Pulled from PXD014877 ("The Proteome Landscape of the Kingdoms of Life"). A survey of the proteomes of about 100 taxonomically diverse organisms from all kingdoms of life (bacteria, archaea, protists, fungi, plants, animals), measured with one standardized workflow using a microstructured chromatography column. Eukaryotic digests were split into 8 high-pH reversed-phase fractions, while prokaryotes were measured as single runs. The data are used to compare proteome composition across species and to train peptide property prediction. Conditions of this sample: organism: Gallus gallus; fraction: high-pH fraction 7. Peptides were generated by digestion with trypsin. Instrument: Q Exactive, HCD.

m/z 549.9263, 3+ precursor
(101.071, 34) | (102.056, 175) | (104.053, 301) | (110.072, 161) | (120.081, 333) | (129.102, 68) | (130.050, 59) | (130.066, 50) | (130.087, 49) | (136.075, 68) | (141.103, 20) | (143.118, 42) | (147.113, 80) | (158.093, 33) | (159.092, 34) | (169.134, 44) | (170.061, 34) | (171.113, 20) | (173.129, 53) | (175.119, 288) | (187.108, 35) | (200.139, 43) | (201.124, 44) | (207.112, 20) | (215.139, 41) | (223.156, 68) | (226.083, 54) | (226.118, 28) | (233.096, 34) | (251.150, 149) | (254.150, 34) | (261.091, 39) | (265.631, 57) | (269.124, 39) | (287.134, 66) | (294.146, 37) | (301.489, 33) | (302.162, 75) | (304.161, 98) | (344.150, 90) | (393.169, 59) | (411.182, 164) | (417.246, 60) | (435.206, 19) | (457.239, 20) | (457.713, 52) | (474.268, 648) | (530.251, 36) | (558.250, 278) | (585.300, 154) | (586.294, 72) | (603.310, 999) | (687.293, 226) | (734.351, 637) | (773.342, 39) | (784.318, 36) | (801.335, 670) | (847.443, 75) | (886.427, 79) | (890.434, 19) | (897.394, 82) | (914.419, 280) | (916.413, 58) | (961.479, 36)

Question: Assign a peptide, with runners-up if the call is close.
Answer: HLC[Carbamidomethyl]FENLMEGIER
Confidence: very strong
Other contenders: n/a

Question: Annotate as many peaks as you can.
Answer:
- y1 +R, 175.12
- y2 +E, 304.16
- y3 +I, 417.25
- y4 +G, 474.27
- y5 +E, 603.31
- y5 2+, 302.16
- y6 +M, 734.35
- y8 +NL, 961.48
- b2 +HL, 251.15
- b3 +C[Carbamidomethyl], 411.18
- b4 +F, 558.25
- b5 +E, 687.29
- b5 2+, 344.15
- b6 +N, 801.34
- b7 +L, 914.42
- b7 2+, 457.71
- y1-NH3, 158.09
- y2-NH3, 287.13
- y4-NH3, 457.24
- y5-H2O, 585.30
- b3-H2O, 393.17
- b7-NH3, 897.39
- a2, 223.16
- a4, 530.25
- a6, 773.34
- a7, 886.43
- internal-GI-CO, 143.12
- internal-GI, 171.11
- internal-ME-CO, 233.10
- internal-ME, 261.09
- immonium E, 102.06
- immonium M, 104.05
- immonium H, 110.07
- immonium F, 120.08